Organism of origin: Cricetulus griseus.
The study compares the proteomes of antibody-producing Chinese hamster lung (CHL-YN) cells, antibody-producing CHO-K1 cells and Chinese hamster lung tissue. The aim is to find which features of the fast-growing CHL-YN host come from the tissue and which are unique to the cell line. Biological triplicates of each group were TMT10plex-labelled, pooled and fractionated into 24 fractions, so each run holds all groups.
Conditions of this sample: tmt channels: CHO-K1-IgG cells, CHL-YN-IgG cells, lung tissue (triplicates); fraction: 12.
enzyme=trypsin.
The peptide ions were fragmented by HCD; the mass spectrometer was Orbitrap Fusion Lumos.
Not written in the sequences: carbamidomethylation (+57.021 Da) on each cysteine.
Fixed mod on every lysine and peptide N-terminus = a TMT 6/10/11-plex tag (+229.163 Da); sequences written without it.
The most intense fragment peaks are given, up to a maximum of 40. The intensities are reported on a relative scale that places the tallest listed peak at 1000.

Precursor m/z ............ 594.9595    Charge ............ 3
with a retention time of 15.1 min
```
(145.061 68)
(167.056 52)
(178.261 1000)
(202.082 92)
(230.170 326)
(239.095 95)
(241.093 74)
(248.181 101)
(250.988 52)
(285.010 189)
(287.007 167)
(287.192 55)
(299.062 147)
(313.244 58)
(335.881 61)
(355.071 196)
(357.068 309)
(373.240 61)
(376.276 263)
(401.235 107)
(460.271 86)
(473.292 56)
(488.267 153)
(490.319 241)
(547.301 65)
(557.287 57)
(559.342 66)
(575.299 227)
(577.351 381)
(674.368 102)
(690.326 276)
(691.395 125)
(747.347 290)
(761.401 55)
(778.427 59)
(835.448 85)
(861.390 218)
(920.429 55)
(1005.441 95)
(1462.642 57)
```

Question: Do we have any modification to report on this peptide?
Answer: Yes, the following: deamidation on N5.

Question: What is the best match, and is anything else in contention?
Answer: GNSSN(deam)GNSGSNSNK (prob. 0.99)

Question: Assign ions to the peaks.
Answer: 577.35 = y3; 230.17 = whole tag; 747.35 = b6; 690.33 = b5; 376.28 = y1; 490.32 = y2; 575.30 = b4; 861.39 = b7; 488.27 = b3; 691.40 = y4; 401.24 = b2; 674.37 = y4-NH3; 1005.44 = b9; 202.08 = NS internal; 460.27 = a3; 835.45 = y6; 145.06 = SG internal; 559.34 = y3-H2O; 547.30 = a4; 373.24 = a2; 778.43 = y5; 557.29 = b4-H2O; 473.29 = y2-NH3; 761.40 = y5-NH3; 287.19 = b1

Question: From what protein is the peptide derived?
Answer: THO complex subunit 2 (Thoc2, A0A8C2M7L1), residues 1251 to 1264 (not unique: other genes encoding it, 1).

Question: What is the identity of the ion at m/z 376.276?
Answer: Assignment for m/z 376.276: y1, i.e. the last residue (K), charge 1+.

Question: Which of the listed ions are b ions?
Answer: b1, b2, b3, b4, b5, b6, b7 and b9.

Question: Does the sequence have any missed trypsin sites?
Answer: There are none.